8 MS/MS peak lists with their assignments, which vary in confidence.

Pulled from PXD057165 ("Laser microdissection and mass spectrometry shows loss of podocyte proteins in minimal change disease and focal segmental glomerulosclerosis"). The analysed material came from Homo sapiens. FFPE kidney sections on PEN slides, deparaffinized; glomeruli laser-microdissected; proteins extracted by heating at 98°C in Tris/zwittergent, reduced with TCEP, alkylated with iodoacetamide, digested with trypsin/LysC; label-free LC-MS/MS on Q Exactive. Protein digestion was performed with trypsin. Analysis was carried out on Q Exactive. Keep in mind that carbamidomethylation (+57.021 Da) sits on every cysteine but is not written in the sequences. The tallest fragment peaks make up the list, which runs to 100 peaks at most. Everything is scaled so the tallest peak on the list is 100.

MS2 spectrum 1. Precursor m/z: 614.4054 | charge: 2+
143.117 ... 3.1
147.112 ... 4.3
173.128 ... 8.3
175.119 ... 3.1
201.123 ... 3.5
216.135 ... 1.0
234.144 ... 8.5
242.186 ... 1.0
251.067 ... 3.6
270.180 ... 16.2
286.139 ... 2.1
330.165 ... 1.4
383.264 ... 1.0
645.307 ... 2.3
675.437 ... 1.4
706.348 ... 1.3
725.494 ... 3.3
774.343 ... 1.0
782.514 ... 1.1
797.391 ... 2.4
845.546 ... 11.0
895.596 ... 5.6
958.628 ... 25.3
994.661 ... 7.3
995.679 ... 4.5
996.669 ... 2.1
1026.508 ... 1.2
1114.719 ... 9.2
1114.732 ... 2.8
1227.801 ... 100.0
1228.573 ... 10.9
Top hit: IKLGLK[Acetyl]SLVSK
Match probability: 45%
Other contenders: IKLGIK[Acetyl]SLVSK - 45%
Mass alone cannot separate the I and L versions.
Fragment matches, assuming the first:
- 143.117: Imm-K(ac)
- 147.112: y_1
- 216.135: y_2-18
- 234.144: y_2
- 242.186: b_2
- 782.514: b_7
- 895.596: b_8
- 994.661: b_9
- 1114.719: y_10
- 1227.801: precursor

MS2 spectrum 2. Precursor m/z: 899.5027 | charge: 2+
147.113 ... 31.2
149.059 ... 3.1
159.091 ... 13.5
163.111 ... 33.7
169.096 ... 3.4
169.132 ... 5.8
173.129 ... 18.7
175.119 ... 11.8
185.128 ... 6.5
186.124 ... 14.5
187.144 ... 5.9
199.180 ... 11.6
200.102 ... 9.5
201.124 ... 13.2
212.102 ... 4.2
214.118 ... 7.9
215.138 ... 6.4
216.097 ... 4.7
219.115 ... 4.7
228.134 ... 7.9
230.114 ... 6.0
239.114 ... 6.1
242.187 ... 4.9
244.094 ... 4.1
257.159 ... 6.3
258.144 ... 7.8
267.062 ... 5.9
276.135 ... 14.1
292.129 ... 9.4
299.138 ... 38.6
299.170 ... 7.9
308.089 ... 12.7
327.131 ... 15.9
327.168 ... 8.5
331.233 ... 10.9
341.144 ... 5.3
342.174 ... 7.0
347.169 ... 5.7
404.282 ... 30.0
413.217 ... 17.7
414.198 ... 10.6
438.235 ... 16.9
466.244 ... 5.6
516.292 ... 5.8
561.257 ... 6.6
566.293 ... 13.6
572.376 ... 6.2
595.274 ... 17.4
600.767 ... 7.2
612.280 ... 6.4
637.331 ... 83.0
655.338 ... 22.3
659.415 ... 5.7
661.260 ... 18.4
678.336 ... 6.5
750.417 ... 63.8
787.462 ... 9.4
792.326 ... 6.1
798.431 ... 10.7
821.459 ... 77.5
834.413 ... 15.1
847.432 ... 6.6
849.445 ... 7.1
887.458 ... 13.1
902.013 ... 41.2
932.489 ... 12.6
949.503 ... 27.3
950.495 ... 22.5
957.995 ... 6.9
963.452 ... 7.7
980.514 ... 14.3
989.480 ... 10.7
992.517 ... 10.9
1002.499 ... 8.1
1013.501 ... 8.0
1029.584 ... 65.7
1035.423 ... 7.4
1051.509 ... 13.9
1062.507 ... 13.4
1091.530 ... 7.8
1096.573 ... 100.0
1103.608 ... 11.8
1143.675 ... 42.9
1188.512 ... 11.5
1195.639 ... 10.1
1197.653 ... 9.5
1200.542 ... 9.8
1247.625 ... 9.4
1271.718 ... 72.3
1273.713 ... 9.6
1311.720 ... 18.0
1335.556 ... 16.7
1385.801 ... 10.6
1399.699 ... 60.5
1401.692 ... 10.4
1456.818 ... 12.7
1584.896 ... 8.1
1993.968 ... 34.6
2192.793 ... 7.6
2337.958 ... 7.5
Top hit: unknown

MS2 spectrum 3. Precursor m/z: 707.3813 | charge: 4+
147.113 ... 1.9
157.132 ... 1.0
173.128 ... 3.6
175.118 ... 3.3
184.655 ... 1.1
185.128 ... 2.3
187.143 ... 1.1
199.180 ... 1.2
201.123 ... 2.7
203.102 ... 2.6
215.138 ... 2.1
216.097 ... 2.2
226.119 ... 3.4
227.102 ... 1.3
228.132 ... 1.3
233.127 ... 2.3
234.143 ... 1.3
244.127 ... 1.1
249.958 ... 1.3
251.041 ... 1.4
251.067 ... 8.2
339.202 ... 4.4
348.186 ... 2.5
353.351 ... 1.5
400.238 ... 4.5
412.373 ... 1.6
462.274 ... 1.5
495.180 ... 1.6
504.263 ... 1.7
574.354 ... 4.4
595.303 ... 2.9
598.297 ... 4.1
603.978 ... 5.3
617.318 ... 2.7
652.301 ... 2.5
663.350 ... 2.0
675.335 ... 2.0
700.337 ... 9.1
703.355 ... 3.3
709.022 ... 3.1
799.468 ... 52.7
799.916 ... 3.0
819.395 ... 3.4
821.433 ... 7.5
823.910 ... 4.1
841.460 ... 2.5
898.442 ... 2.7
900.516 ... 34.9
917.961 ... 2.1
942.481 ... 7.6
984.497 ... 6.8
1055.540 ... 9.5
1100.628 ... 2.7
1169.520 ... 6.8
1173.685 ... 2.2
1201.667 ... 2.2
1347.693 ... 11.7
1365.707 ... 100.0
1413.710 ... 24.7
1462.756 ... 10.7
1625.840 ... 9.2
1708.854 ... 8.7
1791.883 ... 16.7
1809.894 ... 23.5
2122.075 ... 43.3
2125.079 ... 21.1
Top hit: IAESNHIK[Methyl]LSGSNPYTTVTPQIINSK
Match probability: 80%
Fragment matches:
- 147.113: y_1
- 157.132: a_2
- 173.128: internal LS-28
- 185.128: b_2
- 201.123: internal LS
- 203.102: internal TT
- 226.119: internal PQ
- 228.132: internal IN
- 234.143: y_2
- 339.202: internal PQI
- 348.186: y_3
- 400.238: y_7^2
- 574.354: y_5
- 652.301: b_6
- 799.468: y_7
- 900.516: y_8
- 1100.628: y_10
- 1201.667: y_11
- 1347.693: b_13-18
- 1365.707: b_13
- 1462.756: b_14
- 1625.840: b_15
- 1708.854: b_16-18
- 1809.894: b_17-18
- 2125.079: b_20

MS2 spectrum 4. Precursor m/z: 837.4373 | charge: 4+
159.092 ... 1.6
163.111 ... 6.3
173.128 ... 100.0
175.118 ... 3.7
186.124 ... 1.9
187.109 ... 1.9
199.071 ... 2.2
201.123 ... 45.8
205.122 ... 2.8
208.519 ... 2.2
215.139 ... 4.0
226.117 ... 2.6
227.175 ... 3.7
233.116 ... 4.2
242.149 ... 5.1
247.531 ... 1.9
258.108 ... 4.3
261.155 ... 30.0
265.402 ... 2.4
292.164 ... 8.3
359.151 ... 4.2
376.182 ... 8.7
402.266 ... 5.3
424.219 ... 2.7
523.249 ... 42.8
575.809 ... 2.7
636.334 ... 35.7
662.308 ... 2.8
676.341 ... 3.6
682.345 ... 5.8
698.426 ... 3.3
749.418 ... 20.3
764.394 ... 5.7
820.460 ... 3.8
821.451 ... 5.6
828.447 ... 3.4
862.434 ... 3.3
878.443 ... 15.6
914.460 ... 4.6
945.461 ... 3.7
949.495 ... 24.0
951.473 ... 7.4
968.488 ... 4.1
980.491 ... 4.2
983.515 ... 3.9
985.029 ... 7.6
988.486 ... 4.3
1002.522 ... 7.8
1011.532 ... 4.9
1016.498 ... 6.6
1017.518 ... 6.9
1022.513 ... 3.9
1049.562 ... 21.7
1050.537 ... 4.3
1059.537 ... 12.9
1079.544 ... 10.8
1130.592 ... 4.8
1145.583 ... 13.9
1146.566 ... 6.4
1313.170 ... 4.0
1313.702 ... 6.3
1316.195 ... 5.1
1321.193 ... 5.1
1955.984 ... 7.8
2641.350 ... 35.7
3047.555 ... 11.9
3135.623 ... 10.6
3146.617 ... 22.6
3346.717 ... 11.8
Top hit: SIVDYKPNLDLLEQQHQLIQEALIFDNK with a sodium ion in place of a proton (+21.982 Da); the site is not settled
Match probability: 40%
Fragment matches:
- 173.128: a_2
- 201.123: b_2
- 227.175: internal LL
- 242.149: internal QL
- 258.108: internal QE
- 261.155: y_2
- 292.164: internal YK
- 359.151: y_3-17
- 376.182: y_3
- 523.249: y_4
- 636.334: y_5
- 749.418: y_6
- 820.460: y_7
- 949.495: y_8
- 988.486: y_16^2
- 1022.513: b_17^2
- 1059.537: y_9-18
- 1145.583: b_10
- 1321.193: y_22^2
- 2641.350: y_22
- 3047.555: y_25
- 3146.617: y_26
- 3346.717: precursor

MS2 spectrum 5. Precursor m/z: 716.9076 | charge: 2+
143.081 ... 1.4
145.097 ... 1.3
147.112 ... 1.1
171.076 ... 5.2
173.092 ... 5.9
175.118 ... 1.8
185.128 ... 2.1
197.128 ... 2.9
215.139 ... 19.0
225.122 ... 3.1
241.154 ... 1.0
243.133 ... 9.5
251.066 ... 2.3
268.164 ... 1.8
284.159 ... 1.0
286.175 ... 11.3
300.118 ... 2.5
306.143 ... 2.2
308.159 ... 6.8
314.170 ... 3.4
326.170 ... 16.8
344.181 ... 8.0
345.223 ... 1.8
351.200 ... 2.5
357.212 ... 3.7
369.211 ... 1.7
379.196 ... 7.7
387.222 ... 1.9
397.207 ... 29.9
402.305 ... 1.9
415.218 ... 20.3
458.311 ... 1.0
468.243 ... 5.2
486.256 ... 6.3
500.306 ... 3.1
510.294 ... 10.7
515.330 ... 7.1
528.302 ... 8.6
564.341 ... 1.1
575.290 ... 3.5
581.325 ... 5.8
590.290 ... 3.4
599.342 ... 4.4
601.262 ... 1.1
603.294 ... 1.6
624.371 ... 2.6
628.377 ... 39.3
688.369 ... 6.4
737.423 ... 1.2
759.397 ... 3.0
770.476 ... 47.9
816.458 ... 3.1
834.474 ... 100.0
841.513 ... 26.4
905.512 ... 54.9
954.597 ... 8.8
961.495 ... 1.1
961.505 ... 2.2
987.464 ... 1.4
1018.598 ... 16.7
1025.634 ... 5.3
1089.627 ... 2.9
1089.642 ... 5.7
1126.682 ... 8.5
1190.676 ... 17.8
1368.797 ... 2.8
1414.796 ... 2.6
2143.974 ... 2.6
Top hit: EITALAPSTM[Oxidation]K[Methyl]IK
Match probability: 85%
Error: -0.0 ppm
Matched intensity: 78%
Residues the ladder does not order: E1-I2, S8-M10, K11-I12
Fragment matches:
- 145.097: internal TA-28
- 147.112: y_1
- 173.092: internal TA
- 185.128: internal AL
- 215.139: a_2
- 225.122: b_2-18
- 243.133: b_2
- 268.164: internal ITA-18
- 286.175: internal ITA
- 326.170: b_3-18
- 344.181: b_3
- 357.212: internal TALA
- 369.211: y_6^2
- 387.222: a_4
- 397.207: b_4-18
- 402.305: y_3
- 415.218: b_4
- 500.306: a_5
- 510.294: b_5-18
- 528.302: b_5
- 581.325: b_6-18
- 599.342: b_6
- 688.369: internal PSTM[Oxidation]K[Methyl]I
- 737.423: y_6
- 770.476: y_7-64
- 816.458: y_7-18
- 834.474: y_7
- 841.513: y_8-64
- 905.512: y_8
- 954.597: y_9-64
- 1018.598: y_9
- 1025.634: y_10-64
- 1089.627: y_10
- 1126.682: y_11-64
- 1190.676: y_11

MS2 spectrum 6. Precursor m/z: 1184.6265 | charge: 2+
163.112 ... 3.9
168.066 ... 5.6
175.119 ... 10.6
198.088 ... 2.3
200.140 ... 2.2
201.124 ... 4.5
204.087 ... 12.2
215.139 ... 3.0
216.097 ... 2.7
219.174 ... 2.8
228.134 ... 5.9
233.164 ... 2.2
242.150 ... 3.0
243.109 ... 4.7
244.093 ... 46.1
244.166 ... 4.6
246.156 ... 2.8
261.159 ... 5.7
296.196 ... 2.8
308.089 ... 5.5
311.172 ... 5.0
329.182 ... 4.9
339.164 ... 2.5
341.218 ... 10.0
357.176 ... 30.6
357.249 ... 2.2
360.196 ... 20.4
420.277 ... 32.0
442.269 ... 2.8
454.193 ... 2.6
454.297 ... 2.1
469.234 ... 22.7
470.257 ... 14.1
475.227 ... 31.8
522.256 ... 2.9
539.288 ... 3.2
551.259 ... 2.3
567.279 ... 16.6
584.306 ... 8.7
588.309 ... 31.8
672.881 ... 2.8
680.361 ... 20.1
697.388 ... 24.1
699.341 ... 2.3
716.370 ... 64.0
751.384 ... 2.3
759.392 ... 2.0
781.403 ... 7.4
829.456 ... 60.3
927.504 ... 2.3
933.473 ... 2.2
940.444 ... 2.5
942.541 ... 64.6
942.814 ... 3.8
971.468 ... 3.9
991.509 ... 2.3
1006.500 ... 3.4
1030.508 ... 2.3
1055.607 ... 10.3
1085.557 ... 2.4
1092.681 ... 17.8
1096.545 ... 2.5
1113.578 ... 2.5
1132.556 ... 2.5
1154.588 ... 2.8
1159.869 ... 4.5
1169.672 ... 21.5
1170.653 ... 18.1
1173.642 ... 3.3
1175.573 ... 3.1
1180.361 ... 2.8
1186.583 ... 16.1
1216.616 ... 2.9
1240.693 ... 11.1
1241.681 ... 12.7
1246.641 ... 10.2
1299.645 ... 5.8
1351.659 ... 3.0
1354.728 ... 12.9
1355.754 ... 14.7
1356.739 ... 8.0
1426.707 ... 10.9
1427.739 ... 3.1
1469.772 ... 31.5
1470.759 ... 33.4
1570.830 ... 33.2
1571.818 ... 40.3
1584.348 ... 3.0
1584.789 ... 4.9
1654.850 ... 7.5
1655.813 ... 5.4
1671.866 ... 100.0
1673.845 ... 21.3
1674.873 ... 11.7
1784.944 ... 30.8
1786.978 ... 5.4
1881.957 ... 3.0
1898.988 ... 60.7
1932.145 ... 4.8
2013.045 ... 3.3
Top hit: NQ[Deamidated]ILNLTTDNANILLQIDNAR
Match probability: 60%
Other contenders: N[Deamidated]QILNLTTDNANILLQIDNAR - 40%
The doubt is over which residue is modified.
Fragment matches, assuming the first:
- 175.119: y_1
- 200.140: internal LN-28
- 215.139: internal LT
- 216.097: a_2
- 228.134: internal LN
- 242.150: internal LQ
- 244.093: b_2
- 246.156: y_2
- 329.182: a_3
- 339.164: b_3-18
- 341.218: internal ILN
- 357.176: b_3
- 360.196: y_3
- 442.269: a_4
- 470.257: b_4
- 475.227: y_4
- 567.279: b_5-17
- 584.306: b_5
- 588.309: y_5
- 680.361: b_6-17
- 697.388: b_6
- 699.341: y_6-17
- 716.370: y_6
- 781.403: b_7-17
- 829.456: y_7
- 942.541: y_8
- 1055.607: y_9
- 1169.672: y_10
- 1240.693: y_11
- 1354.728: y_12
- 1426.707: b_13
- 1469.772: y_13
- 1570.830: y_14
- 1654.850: y_15-17
- 1671.866: y_15
- 1784.944: y_16
- 1881.957: y_17-17
- 1898.988: y_17

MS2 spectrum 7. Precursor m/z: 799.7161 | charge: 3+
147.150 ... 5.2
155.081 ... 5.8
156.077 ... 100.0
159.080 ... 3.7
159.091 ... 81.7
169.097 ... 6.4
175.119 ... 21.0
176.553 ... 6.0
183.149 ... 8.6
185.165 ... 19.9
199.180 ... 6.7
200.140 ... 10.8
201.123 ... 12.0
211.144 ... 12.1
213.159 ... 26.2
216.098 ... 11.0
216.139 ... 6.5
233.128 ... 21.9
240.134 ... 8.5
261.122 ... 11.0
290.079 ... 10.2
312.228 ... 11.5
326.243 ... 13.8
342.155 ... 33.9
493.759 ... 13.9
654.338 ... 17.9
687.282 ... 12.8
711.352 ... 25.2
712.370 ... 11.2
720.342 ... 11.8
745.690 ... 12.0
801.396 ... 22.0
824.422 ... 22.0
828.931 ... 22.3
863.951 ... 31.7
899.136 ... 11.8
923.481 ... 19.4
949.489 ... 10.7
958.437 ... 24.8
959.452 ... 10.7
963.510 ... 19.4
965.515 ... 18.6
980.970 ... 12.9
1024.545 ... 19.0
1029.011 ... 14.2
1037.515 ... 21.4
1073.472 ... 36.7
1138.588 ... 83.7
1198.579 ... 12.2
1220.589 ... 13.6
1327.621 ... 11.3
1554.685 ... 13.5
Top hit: YPIEHGIITNWDDMEKIWH
Match probability: 99%
Error: +0.2 ppm
Matched intensity: 51%
Residues the ladder does not order: Y1-P2, I3-I8, D13-M14, E15-I17
Fragment matches:
- 156.077: y_1
- 159.091: Imm-W
- 183.149: internal PI-28
- 211.144: internal PI
- 216.098: internal TN
- 233.128: a_2
- 261.122: b_2
- 342.155: y_2
- 711.352: b_12-18^2
- 712.370: y_5
- 720.342: b_12^2
- 923.481: b_8
- 958.437: y_7
- 1024.545: b_9
- 1073.472: y_8
- 1138.588: b_10

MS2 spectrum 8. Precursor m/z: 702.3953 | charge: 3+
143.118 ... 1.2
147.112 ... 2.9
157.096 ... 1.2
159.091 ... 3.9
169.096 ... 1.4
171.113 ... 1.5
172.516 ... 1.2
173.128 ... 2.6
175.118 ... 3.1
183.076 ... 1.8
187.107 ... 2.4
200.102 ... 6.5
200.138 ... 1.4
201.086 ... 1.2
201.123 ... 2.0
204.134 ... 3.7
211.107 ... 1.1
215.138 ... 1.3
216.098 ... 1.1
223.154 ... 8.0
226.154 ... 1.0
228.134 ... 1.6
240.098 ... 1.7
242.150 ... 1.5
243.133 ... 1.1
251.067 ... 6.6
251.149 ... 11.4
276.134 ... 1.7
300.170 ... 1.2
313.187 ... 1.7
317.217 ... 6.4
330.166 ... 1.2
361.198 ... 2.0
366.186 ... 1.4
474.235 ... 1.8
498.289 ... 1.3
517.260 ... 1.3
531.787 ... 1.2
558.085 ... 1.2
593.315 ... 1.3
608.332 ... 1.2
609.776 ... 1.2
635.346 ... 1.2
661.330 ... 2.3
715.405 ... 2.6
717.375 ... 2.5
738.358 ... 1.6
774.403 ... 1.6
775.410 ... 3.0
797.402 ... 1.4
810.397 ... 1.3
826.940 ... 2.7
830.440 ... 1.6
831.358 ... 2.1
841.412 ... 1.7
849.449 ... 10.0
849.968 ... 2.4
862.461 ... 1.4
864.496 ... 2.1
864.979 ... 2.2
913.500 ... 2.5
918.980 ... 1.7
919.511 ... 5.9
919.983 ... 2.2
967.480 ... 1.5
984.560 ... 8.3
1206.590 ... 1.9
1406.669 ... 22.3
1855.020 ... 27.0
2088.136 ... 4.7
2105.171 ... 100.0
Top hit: HLQLAIRN[Deamidated]DEELNKLLGK
Match probability: 80%
Fragment matches:
- 147.112: y_1
- 187.107: y_2-17
- 204.134: y_2
- 223.154: a_2
- 251.149: b_2
- 313.187: internal QLA
- 317.217: y_3
- 361.198: b_3-18
- 531.787: b_9^2
- 717.375: b_12^2
- 919.511: y_16-17^2
- 984.560: y_17^2
- 1855.020: y_16
- 2105.171: precursor